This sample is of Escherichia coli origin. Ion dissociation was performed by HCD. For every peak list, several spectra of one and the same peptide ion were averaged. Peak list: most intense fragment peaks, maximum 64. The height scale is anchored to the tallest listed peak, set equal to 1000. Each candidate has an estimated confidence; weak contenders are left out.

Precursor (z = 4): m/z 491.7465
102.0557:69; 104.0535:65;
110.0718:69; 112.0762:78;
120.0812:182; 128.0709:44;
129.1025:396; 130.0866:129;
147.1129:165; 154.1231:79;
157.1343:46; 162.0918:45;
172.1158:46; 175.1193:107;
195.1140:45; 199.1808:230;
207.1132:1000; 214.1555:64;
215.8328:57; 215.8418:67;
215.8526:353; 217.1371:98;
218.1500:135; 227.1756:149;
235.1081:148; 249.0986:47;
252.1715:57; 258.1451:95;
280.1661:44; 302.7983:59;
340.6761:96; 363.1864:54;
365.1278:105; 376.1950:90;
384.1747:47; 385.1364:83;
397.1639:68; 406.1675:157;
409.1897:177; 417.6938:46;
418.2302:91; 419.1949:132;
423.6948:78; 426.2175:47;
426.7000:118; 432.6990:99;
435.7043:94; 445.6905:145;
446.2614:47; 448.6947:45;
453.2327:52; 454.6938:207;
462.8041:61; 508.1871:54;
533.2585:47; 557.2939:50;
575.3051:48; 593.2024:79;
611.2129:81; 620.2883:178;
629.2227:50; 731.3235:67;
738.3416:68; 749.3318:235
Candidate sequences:
1. KLMDDTIAQVQTSGEAEK	0.60
2. none of these	0.40
Explained peaks:
* 102.0557 = E immonium
* 104.0535 = M immonium
* 129.1025 = y1-H2O
* 130.0866 = y1-NH3
* 147.1129 = y1
* 258.1451 = y2-H2O
* 533.2585 = y5
* 620.2883 = y6